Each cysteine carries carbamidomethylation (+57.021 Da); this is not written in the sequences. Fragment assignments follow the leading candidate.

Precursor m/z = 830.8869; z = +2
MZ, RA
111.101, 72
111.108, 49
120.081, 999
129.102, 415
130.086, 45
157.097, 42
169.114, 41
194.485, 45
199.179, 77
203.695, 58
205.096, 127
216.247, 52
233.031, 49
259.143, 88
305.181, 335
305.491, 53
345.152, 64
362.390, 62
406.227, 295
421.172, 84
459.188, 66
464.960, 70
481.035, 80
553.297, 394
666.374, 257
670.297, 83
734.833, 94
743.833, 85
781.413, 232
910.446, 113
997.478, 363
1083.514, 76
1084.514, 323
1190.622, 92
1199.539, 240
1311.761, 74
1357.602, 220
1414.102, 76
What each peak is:
  120.08 imm. F
  129.10 a2
  553.30 y5
  997.48 y9
  305.18 y3
  1084.51 y10
  406.23 y4
  666.37 y6
  1199.54 y11
  781.41 y7
  1357.60 y13
  205.10 int(FG)
  910.45 y8
  743.83 y14-H2O++
  421.17 int(FGTD)
  670.30 y13-H2O++
  130.09 y1-NH3
  157.10 b2
Call: GVFGTDSSEN[+0.9840]IFTSAK
ID confidence: 0.99
Mass error: -2.1 ppm | Bonds covered: 11 of 15 | Taxon: Homo sapiens | Precursor neutral mass: 1659.759 Da | Stretches of unproven order: G1-V2, G4-T5, S14-K16

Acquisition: Organism(s): Homo sapiens. The digesting enzyme was trypsin. Peptide fragmentation: HCD.